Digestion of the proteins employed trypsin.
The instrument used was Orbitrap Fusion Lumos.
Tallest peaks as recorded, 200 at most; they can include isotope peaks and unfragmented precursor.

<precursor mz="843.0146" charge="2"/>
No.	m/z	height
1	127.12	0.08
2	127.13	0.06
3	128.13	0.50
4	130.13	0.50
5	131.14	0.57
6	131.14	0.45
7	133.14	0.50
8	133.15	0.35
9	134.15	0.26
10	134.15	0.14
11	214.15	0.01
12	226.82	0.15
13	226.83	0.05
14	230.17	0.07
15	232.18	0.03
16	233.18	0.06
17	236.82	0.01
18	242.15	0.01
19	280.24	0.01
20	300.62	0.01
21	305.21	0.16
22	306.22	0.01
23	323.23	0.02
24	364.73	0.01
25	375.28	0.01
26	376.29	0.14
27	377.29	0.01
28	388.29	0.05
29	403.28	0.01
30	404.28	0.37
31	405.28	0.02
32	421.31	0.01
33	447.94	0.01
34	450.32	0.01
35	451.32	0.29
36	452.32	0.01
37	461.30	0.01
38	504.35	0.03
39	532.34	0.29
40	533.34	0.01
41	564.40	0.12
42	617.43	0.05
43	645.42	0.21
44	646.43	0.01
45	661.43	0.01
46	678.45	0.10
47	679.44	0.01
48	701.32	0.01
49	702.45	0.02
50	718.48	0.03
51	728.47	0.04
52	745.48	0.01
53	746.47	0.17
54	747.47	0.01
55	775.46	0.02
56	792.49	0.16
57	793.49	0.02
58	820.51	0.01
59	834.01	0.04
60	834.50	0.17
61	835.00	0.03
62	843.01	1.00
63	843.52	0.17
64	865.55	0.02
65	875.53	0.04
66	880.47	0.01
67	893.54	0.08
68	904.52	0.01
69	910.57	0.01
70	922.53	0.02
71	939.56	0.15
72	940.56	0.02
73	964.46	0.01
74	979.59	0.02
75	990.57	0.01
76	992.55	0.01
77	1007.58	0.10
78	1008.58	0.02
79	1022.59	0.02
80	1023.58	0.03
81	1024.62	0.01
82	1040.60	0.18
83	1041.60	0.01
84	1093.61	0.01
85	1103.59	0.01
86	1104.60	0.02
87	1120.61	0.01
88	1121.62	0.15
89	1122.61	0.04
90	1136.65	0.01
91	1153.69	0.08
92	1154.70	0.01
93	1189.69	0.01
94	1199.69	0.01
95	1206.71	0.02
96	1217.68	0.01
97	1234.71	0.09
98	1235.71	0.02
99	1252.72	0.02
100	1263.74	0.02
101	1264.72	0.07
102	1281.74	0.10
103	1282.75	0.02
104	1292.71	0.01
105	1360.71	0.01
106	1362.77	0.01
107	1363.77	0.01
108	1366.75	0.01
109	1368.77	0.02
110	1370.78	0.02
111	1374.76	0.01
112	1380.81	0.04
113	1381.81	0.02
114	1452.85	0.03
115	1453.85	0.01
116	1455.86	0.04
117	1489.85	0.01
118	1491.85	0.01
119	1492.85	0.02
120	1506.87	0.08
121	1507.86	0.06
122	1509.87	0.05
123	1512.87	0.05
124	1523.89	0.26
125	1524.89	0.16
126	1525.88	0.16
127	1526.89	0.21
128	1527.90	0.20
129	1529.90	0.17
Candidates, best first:
1. (+304.21)-VQLTFNNLK(+304.21): 90%
2. (+304.21)-VQITFNNLK(+304.21): 10%
These differ only by I and L, which have the same mass.
Molecular formula: C65[13C]14H131N15[15N]4O20; Monoisotopic mass: 1684.0169 Da; Precursor error: -1.3 ppm; Explained intensity: 78%; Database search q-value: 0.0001; Precursor neutral mass: 1684.015 Da; Order taken from the database: none
Peak annotations (first sequence): [(127.12, "tag reporter"), (127.13, "tag reporter"), (128.13, "tag reporter"), (130.13, "tag reporter"), (131.14, "tag reporter"), (131.14, "tag reporter"), (133.14, "tag reporter"), (133.15, "tag reporter"), (134.15, "tag reporter"), (134.15, "tag reporter"), (214.15, "int(QL-CO)"), (242.15, "int(QL)"), (305.21, "intact tag"), (306.22, "intact tag iso1"), (376.29, "a(1)"), (377.29, "a(1) iso1"), (404.28, "b(1)"), (405.28, "b(1) iso1"), (451.32, "y(1)"), (452.32, "y(1) iso1"), (504.35, "a(2)"), (532.34, "b(2)"), (533.34, "b(2) iso1"), (564.40, "y(2)"), (617.43, "a(3)"), (645.42, "b(3)"), (646.43, "b(3) iso1"), (678.45, "y(3)"), (679.44, "y(3) iso1"), (718.48, "a(4)"), (728.47, "b(4)-H2O"), (746.47, "b(4)"), (747.47, "b(4) iso1"), (775.46, "y(4)-NH3"), (792.49, "y(4)"), (793.49, "y(4) iso1"), (834.01, "precursor-H2O++"), (834.50, "precursor-NH3++"), (835.00, "precursor-NH3++ iso1"), (843.01, "precursor++"), (843.52, "precursor++ iso1"), (865.55, "a(5)"), (875.53, "b(5)-H2O"), (893.54, "b(5)"), (922.53, "y(5)-NH3"), (939.56, "y(5)"), (940.56, "y(5) iso1"), (979.59, "a(6)"), (1007.58, "b(6)"), (1008.58, "b(6) iso1"), (1022.59, "y(6)-H2O"), (1023.58, "y(6)-NH3"), (1040.60, "y(6)"), (1041.60, "y(6) iso1"), (1104.60, "b(7)-NH3"), (1121.62, "b(7)"), (1136.65, "y(7)-NH3"), (1153.69, "y(7)"), (1154.70, "y(7) iso1"), (1206.71, "a(8)"), (1217.68, "b(8)-NH3"), (1234.71, "b(8)"), (1235.71, "b(8) iso1"), (1263.74, "y(8)-H2O"), (1264.72, "y(8)-NH3"), (1281.74, "y(8)"), (1282.75, "y(8) iso1")]